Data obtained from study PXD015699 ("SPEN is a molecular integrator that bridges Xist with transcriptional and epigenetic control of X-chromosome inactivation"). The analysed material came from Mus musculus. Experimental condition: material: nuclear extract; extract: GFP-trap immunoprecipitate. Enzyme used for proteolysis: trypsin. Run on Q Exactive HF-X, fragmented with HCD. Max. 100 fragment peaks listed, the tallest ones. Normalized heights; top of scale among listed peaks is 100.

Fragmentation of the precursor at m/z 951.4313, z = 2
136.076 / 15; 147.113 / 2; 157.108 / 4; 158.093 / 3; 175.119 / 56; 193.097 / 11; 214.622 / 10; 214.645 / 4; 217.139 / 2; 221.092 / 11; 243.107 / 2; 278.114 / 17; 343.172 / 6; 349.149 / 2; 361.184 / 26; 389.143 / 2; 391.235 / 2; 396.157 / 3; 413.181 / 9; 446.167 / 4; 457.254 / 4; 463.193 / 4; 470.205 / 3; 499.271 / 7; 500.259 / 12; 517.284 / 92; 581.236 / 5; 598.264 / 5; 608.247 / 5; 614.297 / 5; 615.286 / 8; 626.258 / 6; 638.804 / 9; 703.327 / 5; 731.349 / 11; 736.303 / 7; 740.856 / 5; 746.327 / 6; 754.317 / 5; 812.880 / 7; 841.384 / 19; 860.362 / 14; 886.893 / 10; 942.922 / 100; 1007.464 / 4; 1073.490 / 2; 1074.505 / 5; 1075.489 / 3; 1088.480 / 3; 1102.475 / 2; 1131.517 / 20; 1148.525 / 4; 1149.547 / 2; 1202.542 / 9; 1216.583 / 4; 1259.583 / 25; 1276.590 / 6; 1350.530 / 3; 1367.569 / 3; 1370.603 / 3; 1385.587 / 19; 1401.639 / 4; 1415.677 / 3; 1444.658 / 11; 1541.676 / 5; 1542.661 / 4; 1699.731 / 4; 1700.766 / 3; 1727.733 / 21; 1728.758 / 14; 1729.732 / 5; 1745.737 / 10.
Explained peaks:
Y immonium	136.076
y1-H2O	157.108
y1-NH3	158.093
y1	175.119
a2	193.097
b2	221.092
int GQG	243.107
b3	278.114
y3-H2O	343.172
int YGQ	349.149
y3	361.184
y4-H2O	499.271
y4-NH3	500.259
y4	517.284
a6	598.264
b6-H2O	608.247
y5-H2O	614.297
y5-NH3	615.286
b6	626.258
y12++	638.804
y14++	731.349
b8-H2O	736.303
y6-NH3	746.327
b8	754.317
y15++	812.880
y16++	841.384
y7-NH3	860.362
p-NH3++	942.922
b11-H2O	1007.464
y9-NH3	1074.505
y10-NH3	1131.517
y11-NH3	1202.542
y12-NH3	1259.583
y12	1276.590
b14-H2O	1367.569
b14	1385.587
y14-NH3	1444.658
b15	1541.676
b17	1727.733
Likeliest peptide: GYGYGQGAGTLNMDRGER
Certainty: high, 90%
Theoretical neutral mass: 1900.8486 Da | Precursor mass error: -0.3 ppm | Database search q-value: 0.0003 | Stretches of unproven order: G1-Y2, G5-Q6, G7-A8, G9-D14, G16-E17